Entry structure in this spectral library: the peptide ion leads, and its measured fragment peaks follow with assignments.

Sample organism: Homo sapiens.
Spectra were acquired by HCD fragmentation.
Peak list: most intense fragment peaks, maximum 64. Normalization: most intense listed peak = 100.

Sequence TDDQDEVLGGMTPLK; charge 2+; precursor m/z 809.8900
[129.103, 7] = y_1-H2O
[136.077, 12]
[147.114, 16] = y_1
[169.135, 30]
[171.077, 5]
[175.120, 23]
[180.103, 6]
[189.088, 14] = a_2
[217.083, 25] = b_2
[217.139, 41]
[228.101, 6]
[242.152, 5]
[244.095, 16] = internal DQ
[245.134, 52]
[260.200, 6] = y_2
[261.128, 12]
[294.954, 7]
[332.110, 20] = b_3
[349.138, 12]
[357.252, 75] = y_3
[359.122, 13] = internal DDQ
[376.175, 20]
[381.180, 5]
[392.170, 22]
[409.175, 6]
[458.299, 24] = y_4
[460.170, 11] = b_4
[488.165, 5] = internal DQDE
[557.194, 13] = b_5-H2O
[575.197, 6] = b_5
[620.287, 15]
[638.215, 18]
[646.364, 15] = y_6
[669.211, 5]
[686.229, 11] = b_6-H2O
[687.220, 5] = b_6-NH3
[703.387, 100] = y_7
[704.251, 9]
[721.282, 5]
[754.285, 5]
[762.320, 4]
[762.793, 45]
[785.889, 6]
[786.789, 41]
[803.312, 9] = b_7
[806.280, 11]
[816.471, 87] = y_8
[860.210, 5]
[915.282, 6]
[915.540, 31] = y_9
[986.324, 19]
[1002.333, 26]
[1044.583, 21] = y_10
[1091.442, 6]
[1114.374, 19]
[1115.403, 6]
[1130.375, 20]
[1159.602, 29] = y_11
[1227.484, 9]
[1228.473, 9]
[1243.458, 7]
[1318.184, 4]
[1374.510, 6]
[1402.689, 5] = y_13
Probability correct: 99%

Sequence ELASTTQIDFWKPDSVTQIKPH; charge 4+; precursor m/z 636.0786
[101.071, 17] = immonium Q
[102.054, 7] = a_1
[120.081, 11] = immonium F
[129.102, 34]
[131.081, 10] = internal AS-CO
[159.077, 13] = internal AS
[159.092, 25] = immonium W
[197.128, 37]
[202.118, 8] = internal TQ-CO
[215.139, 100] = a_2
[225.123, 11] = b_2-H2O
[230.113, 34] = internal TQ
[235.121, 14] = y_2-H2O
[242.114, 12]
[243.134, 40] = b_2
[253.129, 76] = y_2
[258.871, 7]
[268.166, 11]
[296.163, 18] = b_3-H2O
[298.156, 6]
[300.122, 6] = internal PDS
[301.443, 6]
[313.153, 12] = internal TTQ-H2O
[328.339, 7]
[331.160, 10] = internal TTQ
[343.164, 7]
[362.209, 11] = y_6^2
[381.228, 13] = y_3
[383.196, 14] = b_4-H2O
[494.310, 14] = y_4
[531.775, 7]
[549.268, 7]
[561.306, 17] = y_10^2
[561.810, 22] = y_10^2 isotope
[567.279, 10]
[622.379, 12] = y_5
[625.354, 17] = y_11^2
[641.008, 11]
[641.672, 16]
[678.698, 6]
[681.033, 7]
[702.367, 7]
[708.712, 7]
[723.421, 22] = y_6
[726.057, 10]
[771.906, 7]
[782.608, 10]
[785.895, 7]
[791.932, 18] = y_13^2
[849.437, 37] = y_14^2
[905.975, 34] = y_15^2
[906.482, 47] = y_15^2 isotope
[961.506, 22] = y_16-NH3^2
[970.028, 17] = y_16^2
[993.399, 7]
[1020.546, 18] = y_17^2
[1121.590, 46] = y_10
[1122.621, 20]
[1220.268, 8]
[1245.536, 7]
[1250.731, 8]
[1363.693, 7]
[1548.869, 7]
[1887.803, 7]
Probability correct: 99%